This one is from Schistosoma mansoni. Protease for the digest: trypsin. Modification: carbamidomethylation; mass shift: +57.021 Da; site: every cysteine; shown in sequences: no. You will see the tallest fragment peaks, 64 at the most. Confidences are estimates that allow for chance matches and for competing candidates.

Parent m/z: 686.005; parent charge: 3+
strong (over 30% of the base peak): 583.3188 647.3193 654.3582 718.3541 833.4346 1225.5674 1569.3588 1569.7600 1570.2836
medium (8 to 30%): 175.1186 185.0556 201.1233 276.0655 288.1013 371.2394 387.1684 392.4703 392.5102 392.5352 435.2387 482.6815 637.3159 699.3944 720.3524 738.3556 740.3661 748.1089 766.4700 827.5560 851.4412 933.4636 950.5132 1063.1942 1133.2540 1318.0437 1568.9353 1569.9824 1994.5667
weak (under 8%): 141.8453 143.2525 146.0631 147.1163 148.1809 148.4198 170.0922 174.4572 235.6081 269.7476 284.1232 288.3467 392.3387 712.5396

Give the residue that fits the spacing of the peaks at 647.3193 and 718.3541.
The observed gap, 71.0348, agrees with the residue mass of alanine (A), 71.0371.

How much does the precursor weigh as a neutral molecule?
Neutral mass = 3 × (m/z − 1.00728) = 2054.993 Da.

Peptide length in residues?
17 residues in total.

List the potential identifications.
[+42.0106]-MNVLHTIVCDIAPDM[+15.9949]LR
Estimated confidence: firm, 99%

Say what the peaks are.
ion	m/z
y5-CH4SO+	583.3188
y5+	647.3193
b10+	1225.5674
y6-CH4SO+	654.3582
y6+	718.3541
b7-H2O+	833.4346
b8+	950.5132
b5+	637.3159
int CD	276.0655
b3+	387.1684
b7+	851.4412
b6-H2O+	720.3524
y3-CH4SO+	371.2394
b2+	288.1013
b6+	738.3556
y1+	175.1186
y3+	435.2387
y16-NH3++	933.4636
int APD	284.1232
a1+	146.0631

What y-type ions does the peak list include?
y1, y3, y5 and y6.